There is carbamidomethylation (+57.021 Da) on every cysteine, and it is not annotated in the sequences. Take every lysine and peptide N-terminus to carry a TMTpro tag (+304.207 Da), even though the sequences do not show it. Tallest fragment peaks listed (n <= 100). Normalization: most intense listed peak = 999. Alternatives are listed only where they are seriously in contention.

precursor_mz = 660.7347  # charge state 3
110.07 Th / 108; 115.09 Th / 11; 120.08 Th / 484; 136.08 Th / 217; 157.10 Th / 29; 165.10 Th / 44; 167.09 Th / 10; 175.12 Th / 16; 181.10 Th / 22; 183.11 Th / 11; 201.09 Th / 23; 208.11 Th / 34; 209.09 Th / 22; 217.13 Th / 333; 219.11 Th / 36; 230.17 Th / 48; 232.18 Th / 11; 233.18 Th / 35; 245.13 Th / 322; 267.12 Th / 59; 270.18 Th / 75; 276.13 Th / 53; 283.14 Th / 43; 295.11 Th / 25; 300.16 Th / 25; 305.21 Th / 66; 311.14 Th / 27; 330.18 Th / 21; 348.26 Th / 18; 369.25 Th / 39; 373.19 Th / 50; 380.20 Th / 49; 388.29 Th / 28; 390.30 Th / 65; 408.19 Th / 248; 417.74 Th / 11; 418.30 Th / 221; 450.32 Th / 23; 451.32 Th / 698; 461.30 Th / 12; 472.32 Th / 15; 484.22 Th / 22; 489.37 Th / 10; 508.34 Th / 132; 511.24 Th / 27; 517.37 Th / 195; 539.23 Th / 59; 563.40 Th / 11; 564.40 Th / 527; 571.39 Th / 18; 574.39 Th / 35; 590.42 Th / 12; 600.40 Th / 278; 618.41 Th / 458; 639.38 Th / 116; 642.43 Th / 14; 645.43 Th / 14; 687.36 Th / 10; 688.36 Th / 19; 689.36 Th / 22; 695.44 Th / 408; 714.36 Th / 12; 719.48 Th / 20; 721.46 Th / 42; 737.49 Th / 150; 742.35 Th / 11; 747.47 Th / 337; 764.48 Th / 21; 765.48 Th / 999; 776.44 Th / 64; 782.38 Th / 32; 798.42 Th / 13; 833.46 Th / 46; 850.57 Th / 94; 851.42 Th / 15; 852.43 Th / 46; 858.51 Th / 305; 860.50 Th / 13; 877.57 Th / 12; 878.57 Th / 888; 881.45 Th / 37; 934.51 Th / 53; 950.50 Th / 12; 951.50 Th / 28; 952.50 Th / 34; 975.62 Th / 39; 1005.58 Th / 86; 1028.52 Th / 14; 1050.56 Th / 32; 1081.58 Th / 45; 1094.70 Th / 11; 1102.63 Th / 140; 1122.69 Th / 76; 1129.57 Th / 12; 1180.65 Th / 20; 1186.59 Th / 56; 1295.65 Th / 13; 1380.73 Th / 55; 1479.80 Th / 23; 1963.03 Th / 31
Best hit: IVTFIPFYMIK
Match confidence: 99%
Modified residues: only the fixed ones
Chemical formula: C86[13C]14H156N14[15N]4O20S
Theoretical neutral mass: 1979.1815 Da
Precursor error: +0.4 ppm
Intensity explained: 79%
Bonds covered: 10 of 10
Stretches of unproven order: none
Peak assignments:
b4: 765.48
b5: 878.57
y1: 451.32
y2: 564.40
imm(F): 120.08
b3: 618.41
y3: 695.44
b4-H2O: 747.47
PF-CO internal: 217.13
PF internal: 245.13
y4: 858.51
b3-H2O: 600.40
PFY internal: 408.19
b1: 418.30
imm(Y): 136.08
b2: 517.37
a4: 737.49
y6: 1102.63
a5: 850.57
y5: 1005.58
b7: 1122.69
whole tag: 305.21
a1: 390.30
PFYM internal: 539.23
YM-CO internal: 267.12
FY-CO internal: 283.14
b6: 975.62
FY internal: 311.14
YM internal: 295.11
a3: 590.42
a7: 1094.70
a2: 489.37

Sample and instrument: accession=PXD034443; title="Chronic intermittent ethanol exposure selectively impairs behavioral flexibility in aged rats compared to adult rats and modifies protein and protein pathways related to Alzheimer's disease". organism=Rattus norvegicus. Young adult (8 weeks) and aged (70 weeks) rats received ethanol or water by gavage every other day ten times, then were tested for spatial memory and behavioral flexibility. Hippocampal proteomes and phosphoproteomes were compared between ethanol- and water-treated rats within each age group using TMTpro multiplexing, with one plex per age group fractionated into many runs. Proteolysis was carried out with trypsin. Instrument: Q Exactive HF.